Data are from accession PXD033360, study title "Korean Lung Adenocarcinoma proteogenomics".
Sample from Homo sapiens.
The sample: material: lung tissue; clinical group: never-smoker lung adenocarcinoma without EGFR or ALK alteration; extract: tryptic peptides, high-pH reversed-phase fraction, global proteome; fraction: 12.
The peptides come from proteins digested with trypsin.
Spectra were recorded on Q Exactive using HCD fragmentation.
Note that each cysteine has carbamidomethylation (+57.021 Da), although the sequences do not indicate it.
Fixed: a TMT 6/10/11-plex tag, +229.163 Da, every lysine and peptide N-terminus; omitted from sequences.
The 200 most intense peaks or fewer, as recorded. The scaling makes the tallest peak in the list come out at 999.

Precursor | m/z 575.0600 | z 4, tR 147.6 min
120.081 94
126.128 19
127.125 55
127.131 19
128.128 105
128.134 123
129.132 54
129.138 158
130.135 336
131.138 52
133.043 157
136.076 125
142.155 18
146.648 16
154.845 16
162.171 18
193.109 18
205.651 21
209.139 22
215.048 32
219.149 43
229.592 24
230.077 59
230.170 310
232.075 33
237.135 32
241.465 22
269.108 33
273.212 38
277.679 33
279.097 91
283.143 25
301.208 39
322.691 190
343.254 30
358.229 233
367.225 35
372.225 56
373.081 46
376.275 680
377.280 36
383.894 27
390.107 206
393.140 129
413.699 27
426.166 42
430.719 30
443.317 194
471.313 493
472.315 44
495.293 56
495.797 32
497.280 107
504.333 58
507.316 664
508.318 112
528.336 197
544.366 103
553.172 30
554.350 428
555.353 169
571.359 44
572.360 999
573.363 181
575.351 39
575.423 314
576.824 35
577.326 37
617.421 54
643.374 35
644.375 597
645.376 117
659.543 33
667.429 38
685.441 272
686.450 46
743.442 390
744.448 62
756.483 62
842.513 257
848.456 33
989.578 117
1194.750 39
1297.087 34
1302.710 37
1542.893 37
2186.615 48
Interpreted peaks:
mz,ion
376.28,y1 +K
507.32,y2 +M
644.38,y3 +H
322.69,y3(2+)
743.44,y4 +V
372.23,y4(2+)
842.51,y5 +V
989.58,y6 +F
495.29,y6(2+)
576.82,y7(2+) +Y
301.21,b1 +A
358.23,b2 +G
471.31,b3 +L
572.36,b4 +T
685.44,b5 +I
756.48,b6 +A
554.35,b4-H2O
667.43,b5-H2O
273.21,a1
443.32,a3
544.37,a4
209.14,int. VH-CO
230.08,int. ND
232.08,int. AC
237.14,int. VH
269.11,int. HM
279.10,int. DY
390.11,int. CND
393.14,int. NDY
426.17,int. DYF
553.17,int. CNDY
120.08,Imm-F
133.04,Imm-C(cam)
136.08,Imm-Y
230.17,cleaved tag
126.13,tag reporter
127.13,tag reporter
127.13,tag reporter
128.13,tag reporter
128.13,tag reporter
129.13,tag reporter
129.14,tag reporter
130.14,tag reporter
131.14,tag reporter
377.28,y1 M+1
472.32,b3 M+1
495.80,y6(2+) M+1
508.32,y2 M+1
555.35,b4-H2O M+1
573.36,b4 M+1
577.33,y7(2+) M+1
645.38,y3 M+1
686.45,b5 M+1
744.45,y4 M+1
Possible peptides:
1. AGLTIACNDYFVVHMK (0.99)
Mods: only the fixed ones
Formula: C98[13C]8H167N23[15N]2O27S2
Bonds covered: 13 of 15
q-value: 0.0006
Organism: Homo sapiens
Measured neutral mass: 2296.211 Da
Order not fixed by the main ion series: C7-D9